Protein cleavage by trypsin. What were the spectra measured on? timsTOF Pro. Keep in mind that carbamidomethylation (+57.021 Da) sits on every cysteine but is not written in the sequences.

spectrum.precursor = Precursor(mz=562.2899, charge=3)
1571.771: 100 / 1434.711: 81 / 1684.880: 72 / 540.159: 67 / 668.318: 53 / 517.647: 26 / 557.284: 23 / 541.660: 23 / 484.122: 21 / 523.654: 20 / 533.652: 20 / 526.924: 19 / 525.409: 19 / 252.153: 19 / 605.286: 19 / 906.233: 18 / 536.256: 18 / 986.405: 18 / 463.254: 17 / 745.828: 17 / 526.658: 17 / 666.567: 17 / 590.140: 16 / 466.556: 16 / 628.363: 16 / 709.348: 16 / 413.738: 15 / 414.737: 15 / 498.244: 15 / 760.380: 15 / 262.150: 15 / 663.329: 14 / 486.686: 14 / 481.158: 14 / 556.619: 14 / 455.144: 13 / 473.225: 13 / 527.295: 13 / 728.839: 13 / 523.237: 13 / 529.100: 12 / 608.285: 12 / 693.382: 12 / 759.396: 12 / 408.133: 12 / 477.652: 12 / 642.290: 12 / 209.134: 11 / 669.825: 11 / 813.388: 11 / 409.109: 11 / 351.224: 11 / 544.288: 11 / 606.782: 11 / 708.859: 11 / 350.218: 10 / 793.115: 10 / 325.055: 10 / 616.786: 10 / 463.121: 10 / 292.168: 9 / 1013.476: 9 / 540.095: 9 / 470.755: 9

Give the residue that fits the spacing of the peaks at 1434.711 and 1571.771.
Here the gap is 137.060, a match for histidine (H) with its residue mass of 137.059.

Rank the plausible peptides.
IHVANHSLAHDEVSR
Conf.: 0.99

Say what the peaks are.
  262.150 y2
  350.218 b3
  463.254 b9-18^2+
  498.244 y9-18^2+
  556.619 prec-17^3+
  605.286 y5
  668.318 y12^2+
  708.859 y13-18^2+
  709.348 y13-17^2+
  759.396 b7
  813.388 y7
  1434.711 y13
  1571.771 y14